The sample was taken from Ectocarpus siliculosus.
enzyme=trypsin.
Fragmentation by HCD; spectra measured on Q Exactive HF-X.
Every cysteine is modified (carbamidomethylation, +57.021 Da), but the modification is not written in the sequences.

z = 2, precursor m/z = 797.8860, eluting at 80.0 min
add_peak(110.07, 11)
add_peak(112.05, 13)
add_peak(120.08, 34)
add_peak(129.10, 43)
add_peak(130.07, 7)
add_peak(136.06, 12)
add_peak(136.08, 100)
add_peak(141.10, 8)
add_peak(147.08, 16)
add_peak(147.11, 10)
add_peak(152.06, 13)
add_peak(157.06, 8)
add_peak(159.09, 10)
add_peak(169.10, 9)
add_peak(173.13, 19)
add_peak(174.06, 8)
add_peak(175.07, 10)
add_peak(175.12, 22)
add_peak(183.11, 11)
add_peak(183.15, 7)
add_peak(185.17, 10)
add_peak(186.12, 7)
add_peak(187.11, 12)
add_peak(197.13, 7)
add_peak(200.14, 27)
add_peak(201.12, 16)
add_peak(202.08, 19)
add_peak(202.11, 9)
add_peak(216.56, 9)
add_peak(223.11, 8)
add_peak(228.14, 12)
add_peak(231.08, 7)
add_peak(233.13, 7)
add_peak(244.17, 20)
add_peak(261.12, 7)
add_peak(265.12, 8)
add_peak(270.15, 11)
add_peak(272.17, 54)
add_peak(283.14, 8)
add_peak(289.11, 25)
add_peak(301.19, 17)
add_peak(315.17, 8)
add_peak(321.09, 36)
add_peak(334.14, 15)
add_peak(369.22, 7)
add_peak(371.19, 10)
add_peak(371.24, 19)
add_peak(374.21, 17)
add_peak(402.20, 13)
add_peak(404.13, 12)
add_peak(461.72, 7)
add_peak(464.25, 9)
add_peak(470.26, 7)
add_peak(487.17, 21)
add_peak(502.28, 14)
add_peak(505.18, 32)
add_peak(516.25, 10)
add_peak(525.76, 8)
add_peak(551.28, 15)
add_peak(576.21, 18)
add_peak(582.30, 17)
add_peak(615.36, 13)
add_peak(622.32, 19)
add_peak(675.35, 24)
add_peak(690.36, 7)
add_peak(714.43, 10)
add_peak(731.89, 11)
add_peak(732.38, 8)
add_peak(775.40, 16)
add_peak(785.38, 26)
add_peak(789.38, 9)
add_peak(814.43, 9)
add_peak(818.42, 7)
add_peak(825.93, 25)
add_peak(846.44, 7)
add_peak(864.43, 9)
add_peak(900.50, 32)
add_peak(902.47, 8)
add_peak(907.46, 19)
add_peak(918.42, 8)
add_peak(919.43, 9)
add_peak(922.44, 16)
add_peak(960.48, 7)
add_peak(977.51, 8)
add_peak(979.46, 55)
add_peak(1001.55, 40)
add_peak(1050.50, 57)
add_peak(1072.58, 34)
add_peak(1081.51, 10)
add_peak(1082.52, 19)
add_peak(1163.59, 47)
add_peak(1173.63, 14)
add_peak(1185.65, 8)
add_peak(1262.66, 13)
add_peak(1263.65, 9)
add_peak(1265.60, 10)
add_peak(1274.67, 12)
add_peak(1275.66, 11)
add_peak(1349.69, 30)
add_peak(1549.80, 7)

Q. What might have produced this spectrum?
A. [Acetyl]-MM[Oxidation]TTATGEVIMVPR [high, 95%]; else [Acetyl]-M[Oxidation]MTTATGEVIMVPR [very low, 5%]
The fragments leave the site open.

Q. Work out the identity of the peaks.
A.
175.12 → y1
272.17 → y2
371.24 → y3
502.28 → y4
615.36 → y5
714.43 → y6
900.50 → y8
1001.55 → y9
1072.58 → y10
1173.63 → y11
1274.67 → y12
174.06 → b1
321.09 → b2
404.13 → b3-18
505.18 → b4-18
576.21 → b5-18
789.38 → precursor-17^2
Looks chimeric with: SSNINGKLSYSNLYTSISVLAGHYASYGPK (4+, m/z 798.66): y1 147.11, b2 175.07, y2 244.17, b3 289.11, y3 301.19, b4 402.20, y4 464.25, y5 551.28, y6 622.32, y7 785.38, y9 979.46, y10 1050.50, y11 1163.59, y13 1349.69, y15 1549.80